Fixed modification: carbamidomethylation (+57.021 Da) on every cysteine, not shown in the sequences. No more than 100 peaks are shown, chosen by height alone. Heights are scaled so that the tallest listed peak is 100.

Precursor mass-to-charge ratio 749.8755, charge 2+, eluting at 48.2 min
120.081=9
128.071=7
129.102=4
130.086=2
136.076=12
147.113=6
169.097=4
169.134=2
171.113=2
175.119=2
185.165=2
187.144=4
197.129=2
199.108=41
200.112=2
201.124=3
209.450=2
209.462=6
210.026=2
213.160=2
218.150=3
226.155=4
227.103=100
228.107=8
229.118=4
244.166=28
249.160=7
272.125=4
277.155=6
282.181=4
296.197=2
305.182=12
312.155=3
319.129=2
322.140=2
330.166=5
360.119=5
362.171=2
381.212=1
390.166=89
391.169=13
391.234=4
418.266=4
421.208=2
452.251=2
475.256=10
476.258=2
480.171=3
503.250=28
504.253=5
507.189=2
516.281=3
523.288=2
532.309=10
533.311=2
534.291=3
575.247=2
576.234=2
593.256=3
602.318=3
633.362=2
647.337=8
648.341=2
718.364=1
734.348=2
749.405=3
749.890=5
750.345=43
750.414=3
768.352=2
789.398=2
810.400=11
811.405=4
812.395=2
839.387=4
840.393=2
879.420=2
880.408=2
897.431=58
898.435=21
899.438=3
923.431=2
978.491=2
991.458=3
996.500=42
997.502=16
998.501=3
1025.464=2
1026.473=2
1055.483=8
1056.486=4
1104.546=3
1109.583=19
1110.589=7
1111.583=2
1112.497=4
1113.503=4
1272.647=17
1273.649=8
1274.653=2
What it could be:
#1 (+26)-AEYLVSYDNLSAK | 85%
#2 anything else | 15%
Error: +0.9 ppm
Share of listed intensity explained: 73%
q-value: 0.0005
Organism: Synechocystis sp.
Observed mass: 1497.736 Da
Residues whose order the peaks leave open: A1-E2
Peak identities: 147.11 -> y1 +K | 218.15 -> y2 +A | 305.18 -> y3 +S | 418.27 -> y4 +L | 532.31 -> y5 +N | 647.34 -> y6 +D | 810.40 -> y7 +Y | 897.43 -> y8 +S | 996.50 -> y9 +V | 1109.58 -> y10 +L | 1272.65 -> y11 +Y | 227.10 -> b2 +(+26)-AE | 390.17 -> b3 +Y | 503.25 -> b4 +L | 602.32 -> b5 +V | 129.10 -> y1-H2O | 130.09 -> y1-NH3 | 201.12 -> y2-NH3 | 879.42 -> y8-H2O | 880.41 -> y8-NH3 | 978.49 -> y9-H2O | 199.11 -> a2 | 362.17 -> a3 | 475.26 -> a4 | 185.17 -> int LV-CO | 213.16 -> int LV | 249.16 -> int YL-CO | 277.16 -> int YL | 480.17 -> int SYDN | 136.08 -> Y immonium | 200.11 -> a2 13C | 228.11 -> b2 13C | 391.17 -> b3 13C | 476.26 -> a4 13C | 504.25 -> b4 13C | 533.31 -> y5 13C | 648.34 -> y6 13C | 811.41 -> y7 13C | 898.44 -> y8 13C | 899.44 -> y8 13C2 | 997.50 -> y9 13C | 998.50 -> y9 13C2 | 1110.59 -> y10 13C | 1111.58 -> y10 13C2 | 1273.65 -> y11 13C | 1274.65 -> y11 13C2

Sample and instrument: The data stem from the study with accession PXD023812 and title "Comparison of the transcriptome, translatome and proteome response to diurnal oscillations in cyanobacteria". The sample material stems from Synechocystis sp. PCC 6803 substr. GT-I. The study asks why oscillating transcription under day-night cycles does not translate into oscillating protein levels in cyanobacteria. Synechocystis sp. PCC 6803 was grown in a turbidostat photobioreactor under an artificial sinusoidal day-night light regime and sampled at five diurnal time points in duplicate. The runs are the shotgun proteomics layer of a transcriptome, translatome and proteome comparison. Sample conditions: strain: PCC 6803 substrain GT-I; material: cells; medium: BG-11; setting: turbidostat photobioreactor, artificial day-night light regime, 7% CO2. The digesting enzyme was trypsin. Fragmentation by HCD; spectra measured on Q Exactive HF.